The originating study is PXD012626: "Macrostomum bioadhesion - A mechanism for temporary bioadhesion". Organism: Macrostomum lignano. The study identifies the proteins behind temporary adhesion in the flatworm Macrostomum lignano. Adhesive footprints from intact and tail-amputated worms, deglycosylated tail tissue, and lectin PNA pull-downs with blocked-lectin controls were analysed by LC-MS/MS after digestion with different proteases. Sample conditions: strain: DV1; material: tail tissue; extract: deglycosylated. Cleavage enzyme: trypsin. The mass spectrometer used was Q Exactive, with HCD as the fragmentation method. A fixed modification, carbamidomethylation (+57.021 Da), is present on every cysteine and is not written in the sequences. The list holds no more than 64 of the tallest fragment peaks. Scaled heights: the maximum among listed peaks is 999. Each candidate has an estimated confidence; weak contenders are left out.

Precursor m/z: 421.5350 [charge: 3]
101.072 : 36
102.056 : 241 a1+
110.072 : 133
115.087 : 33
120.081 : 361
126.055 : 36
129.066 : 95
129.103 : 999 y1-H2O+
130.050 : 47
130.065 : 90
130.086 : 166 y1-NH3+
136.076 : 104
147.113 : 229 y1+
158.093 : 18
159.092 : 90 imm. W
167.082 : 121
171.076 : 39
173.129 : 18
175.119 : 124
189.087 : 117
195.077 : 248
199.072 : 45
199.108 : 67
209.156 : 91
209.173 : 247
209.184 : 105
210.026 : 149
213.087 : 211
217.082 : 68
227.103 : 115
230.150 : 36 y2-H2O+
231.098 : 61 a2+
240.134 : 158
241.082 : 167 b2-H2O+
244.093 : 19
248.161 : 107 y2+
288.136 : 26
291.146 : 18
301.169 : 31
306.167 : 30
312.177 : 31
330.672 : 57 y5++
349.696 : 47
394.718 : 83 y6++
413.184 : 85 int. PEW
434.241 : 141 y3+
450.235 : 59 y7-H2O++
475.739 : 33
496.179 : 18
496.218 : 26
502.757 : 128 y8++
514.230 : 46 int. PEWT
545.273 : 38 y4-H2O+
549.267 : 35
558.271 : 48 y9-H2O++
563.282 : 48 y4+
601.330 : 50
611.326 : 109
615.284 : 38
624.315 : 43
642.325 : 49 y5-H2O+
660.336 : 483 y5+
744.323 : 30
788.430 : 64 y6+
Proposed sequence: EESEKPEWTK
Reliability: confident
Other candidates: none
Mods: none; Error: +0.4 ppm; Cleavages seen: 7 of 9; Precursor neutral mass: 1261.583 Da; Residues the ladder does not order: S3-E4